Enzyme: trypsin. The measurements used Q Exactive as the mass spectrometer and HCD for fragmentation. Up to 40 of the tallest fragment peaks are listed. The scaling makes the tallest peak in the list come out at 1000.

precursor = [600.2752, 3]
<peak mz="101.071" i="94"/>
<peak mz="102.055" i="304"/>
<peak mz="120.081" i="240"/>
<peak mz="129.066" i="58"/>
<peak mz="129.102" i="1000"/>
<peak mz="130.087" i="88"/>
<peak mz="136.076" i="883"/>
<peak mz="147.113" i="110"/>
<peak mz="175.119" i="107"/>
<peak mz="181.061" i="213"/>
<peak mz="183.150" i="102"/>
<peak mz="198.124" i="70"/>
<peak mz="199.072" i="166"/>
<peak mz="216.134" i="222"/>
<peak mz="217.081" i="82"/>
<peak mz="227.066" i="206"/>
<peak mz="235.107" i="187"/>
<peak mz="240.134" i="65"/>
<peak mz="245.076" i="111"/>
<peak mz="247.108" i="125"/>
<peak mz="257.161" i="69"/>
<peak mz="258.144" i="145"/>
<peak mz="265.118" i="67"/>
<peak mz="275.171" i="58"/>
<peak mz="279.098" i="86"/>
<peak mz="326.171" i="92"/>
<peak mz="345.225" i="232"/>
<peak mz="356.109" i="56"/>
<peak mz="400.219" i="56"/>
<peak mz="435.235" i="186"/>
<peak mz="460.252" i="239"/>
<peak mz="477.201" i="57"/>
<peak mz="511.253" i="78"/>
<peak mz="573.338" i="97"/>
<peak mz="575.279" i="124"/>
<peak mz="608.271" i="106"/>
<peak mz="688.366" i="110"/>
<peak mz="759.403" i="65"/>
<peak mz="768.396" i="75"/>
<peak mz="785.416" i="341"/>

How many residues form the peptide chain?
The peptide has 15 residues.

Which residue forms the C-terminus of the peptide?
The residue is lysine (K).

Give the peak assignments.
147.113 [y1 +K], 275.171 [y2 +Q], 460.252 [y4 +GQ], 575.279 [y5 +D], 688.366 [y6 +L], 785.416 [y7 +P], 245.076 [b2 +ED], 129.102 [y1-H2O], 130.087 [y1-NH3], 257.161 [y2-H2O], 258.144 [y2-NH3], 768.396 [y7-NH3], 227.066 [b2-H2O], 356.109 [b3-H2O], 102.055 [a1], 217.081 [a2], 198.124 [internal SK-H2O], 216.134 [internal SK], 235.107 [internal FS], 279.098 [internal YD], 326.171 [internal PLD], 511.253 [internal PLDGQ], 101.071 [imm. Q], 120.081 [imm. F], 136.076 [imm. Y]

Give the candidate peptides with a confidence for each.
  EDEYDFSKPLDGQQK	99%

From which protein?
Succinate dehydrogenase [ubiquinone] flavoprotein subunit, mitochondrial (SdhA, Q94523), residues 599 to 613.

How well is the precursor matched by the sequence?
That is an error of -1.1 ppm, since the calculated m/z is 600.2759.

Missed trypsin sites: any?
It has none.

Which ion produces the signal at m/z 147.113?
Peak at m/z 147.113, assigned y1: the last residue (K), charge 1+.